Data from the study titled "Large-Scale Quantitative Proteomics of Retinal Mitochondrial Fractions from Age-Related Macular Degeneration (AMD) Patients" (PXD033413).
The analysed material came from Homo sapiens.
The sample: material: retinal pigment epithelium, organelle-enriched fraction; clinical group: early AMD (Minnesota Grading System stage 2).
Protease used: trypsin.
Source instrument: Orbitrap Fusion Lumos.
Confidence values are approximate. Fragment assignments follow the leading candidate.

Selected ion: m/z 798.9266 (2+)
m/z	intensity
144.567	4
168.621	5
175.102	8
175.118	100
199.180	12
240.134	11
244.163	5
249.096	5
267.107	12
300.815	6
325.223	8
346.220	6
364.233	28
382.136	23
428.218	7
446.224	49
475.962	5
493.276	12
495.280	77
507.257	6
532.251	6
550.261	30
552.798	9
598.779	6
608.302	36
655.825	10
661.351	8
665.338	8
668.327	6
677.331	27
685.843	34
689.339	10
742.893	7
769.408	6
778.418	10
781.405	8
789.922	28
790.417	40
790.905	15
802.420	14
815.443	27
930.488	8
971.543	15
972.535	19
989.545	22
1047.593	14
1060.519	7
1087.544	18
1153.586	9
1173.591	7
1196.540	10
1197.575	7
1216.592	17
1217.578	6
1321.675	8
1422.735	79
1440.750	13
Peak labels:
175.118: y1
550.261: y4
989.545: y8
495.280: y8²⁺
552.798: y9²⁺
685.843: y11²⁺
364.233: b3
493.276: b4
608.302: b5
1047.593: b9
1422.735: b12
532.251: y4-H2O
689.339: y5-NH3
802.420: y6-NH3
971.543: y8-H2O
1087.544: y9-NH3
1216.592: y10-NH3
677.331: y11-NH3²⁺
346.220: b3-H2O
199.180: a2
789.922: parent-H2O²⁺
790.417: parent-NH3²⁺
249.096: int(HE-H2O)
267.107: int(HE)
382.136: int(HED)
Ranking:
1. LIHEDGIIRPYDR: firm
Matched intensity: 68%; Cleavages seen: 6 of 12; Protein: Intermembrane lipid transfer protein VPS13C (VPS13C, Q709C8); Residues: 3599-3611; Taxon: Homo sapiens; Observed mass: 1595.839 Da; Residues whose order the peaks leave open: G6-R9, P10-D12